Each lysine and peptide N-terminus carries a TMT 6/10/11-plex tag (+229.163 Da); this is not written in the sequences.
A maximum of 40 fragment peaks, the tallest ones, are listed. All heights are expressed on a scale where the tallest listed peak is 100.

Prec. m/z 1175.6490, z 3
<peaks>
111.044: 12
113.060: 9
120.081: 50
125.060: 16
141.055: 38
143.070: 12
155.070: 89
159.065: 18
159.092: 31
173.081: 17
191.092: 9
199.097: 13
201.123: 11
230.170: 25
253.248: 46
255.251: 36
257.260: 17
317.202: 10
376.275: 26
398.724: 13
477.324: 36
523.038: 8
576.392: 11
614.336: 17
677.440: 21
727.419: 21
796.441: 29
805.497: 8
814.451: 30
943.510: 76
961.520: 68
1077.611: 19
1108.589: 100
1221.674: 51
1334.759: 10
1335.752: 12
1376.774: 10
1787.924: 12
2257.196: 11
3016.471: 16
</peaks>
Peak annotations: 376.28: y_1, 477.32: y_2, 576.39: y_3, 677.44: y_4, 805.50: y_5, 1077.61: y_8, 317.20: b_1, 614.34: b_4, 727.42: b_5, 814.45: b_6, 961.52: b_7, 1108.59: b_8, 1221.67: b_9, 1334.76: b_10, 796.44: b_6-H2O, 943.51: b_7-H2O, 201.12: internal LS, 120.08: F immonium, 159.09: W immonium, 230.17: whole tag, 1335.75: b_10+i
ID: SPEALSFFLLWSLDSILADLGSQQTVTK
Assignment confidence: 99%
PTMs: only the fixed ones; Elemental formula: C157[13C]8H260N34[15N]2O48; Mass error: +0.9 ppm; Share of listed intensity explained: 62%; Cleavages seen: 14 of 27; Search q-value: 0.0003

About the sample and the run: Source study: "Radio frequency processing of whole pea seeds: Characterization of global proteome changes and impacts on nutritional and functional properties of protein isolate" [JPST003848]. The biological material was derived from Lathyrus oleraceus subsp. oleraceus. Experimental condition: material: seed protein isolate. The protease here was trypsin. The spectra were recorded on Q Exactive.